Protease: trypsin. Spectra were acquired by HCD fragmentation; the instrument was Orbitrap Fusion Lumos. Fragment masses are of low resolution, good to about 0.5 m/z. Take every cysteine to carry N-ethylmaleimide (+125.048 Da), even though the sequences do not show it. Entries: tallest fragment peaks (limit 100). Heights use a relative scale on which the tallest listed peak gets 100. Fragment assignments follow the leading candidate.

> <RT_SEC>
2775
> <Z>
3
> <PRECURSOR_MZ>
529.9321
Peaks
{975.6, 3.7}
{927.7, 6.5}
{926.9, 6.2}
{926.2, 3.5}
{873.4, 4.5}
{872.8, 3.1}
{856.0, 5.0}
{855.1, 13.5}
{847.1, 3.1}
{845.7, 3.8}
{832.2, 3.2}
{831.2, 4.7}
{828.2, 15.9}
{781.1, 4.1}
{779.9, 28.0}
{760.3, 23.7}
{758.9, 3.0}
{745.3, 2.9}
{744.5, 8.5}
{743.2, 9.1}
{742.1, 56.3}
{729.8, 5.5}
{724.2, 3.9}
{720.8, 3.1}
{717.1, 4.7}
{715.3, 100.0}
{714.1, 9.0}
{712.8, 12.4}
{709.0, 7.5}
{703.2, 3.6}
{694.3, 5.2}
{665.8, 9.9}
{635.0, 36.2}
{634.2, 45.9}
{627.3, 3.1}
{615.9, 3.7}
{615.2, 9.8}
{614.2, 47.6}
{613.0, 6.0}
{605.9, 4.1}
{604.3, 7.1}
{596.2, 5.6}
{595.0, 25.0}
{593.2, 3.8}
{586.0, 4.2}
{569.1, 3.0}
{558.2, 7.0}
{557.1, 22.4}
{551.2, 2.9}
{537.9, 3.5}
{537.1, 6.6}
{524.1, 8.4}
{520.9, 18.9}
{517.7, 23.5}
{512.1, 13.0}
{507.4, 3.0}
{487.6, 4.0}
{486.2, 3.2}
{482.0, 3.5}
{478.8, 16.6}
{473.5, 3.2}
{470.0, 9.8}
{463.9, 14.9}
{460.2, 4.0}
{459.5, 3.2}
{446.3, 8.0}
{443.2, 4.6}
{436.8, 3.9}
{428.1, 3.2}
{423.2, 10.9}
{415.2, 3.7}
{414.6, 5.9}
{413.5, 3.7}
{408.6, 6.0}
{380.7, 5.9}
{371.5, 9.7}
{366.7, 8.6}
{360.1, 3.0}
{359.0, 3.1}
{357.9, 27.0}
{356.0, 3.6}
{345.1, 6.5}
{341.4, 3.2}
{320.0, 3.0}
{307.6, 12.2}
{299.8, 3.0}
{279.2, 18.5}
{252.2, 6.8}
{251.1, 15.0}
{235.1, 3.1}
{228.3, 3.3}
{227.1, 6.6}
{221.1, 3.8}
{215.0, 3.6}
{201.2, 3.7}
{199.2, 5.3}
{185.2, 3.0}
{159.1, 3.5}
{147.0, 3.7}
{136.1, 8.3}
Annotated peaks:
147.0 y(1)
460.2 y(4)
557.1 y(5)
279.2 y(5)^2+
614.2 y(6)
715.3 y(7)
357.9 y(7)^2+
828.2 y(8)
665.8 y(12)^2+
482.0 b(4)
760.3 b(6)
463.9 b(4)-H2O
595.0 b(5)-H2O
742.1 b(6)-H2O
478.8 b(8)-H2O^2+
524.1 p-H2O^3+
558.2 y(5) iso1
615.2 y(6) iso1
Candidates, best first:
* EQSHMFITGPDVVK (firm)
Elemental formula: C70H110N18O22S
Calculated monoisotopic mass: 1586.7763 Da
Share of listed intensity explained: 42%
Bond coverage: 8 of 13
Neutral mass: 1586.774 Da